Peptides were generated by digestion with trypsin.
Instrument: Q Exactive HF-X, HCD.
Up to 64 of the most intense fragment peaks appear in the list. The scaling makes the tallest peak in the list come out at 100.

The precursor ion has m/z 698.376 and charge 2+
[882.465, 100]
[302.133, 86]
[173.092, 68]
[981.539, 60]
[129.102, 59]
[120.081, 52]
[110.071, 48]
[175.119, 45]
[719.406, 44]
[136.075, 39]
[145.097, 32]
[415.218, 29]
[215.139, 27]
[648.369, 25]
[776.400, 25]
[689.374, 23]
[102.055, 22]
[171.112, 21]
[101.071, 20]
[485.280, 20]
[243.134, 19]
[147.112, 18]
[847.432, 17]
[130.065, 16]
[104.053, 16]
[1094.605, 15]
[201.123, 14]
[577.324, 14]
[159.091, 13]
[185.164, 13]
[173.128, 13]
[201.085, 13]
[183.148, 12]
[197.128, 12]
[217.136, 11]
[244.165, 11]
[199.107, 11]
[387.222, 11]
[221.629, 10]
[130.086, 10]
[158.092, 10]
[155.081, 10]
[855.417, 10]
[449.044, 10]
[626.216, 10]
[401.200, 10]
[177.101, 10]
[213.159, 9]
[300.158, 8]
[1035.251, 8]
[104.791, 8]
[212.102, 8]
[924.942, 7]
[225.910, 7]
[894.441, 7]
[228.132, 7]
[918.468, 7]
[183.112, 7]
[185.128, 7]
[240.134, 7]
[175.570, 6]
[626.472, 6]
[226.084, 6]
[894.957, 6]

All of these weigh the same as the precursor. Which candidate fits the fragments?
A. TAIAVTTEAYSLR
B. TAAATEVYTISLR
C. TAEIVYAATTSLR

C; TAEIVYAATTSLR. Tally of matched b and y ions: 2 for A, 2 for B and 10 for C.

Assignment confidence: confident
Matched peaks: y1 (175.119); y5 (577.324); y6 (648.369); y7 (719.406); y8 (882.465); y9 (981.539); y10 (1094.605); b2 (173.092); b3 (302.133); b4 (415.218); y1-NH3 (158.092); b2-H2O (155.081); a2 (145.097); a4 (387.222); prec-H2O++ (689.374); int(SL-CO) (173.128); int(SL-H2O) (183.112); int(IV-CO) (185.164); int(AE) (201.085); int(SL) (201.123); int(IV) (213.159); int(EI-CO) (215.139); int(EI) (243.134); E immonium (102.055); Y immonium (136.075)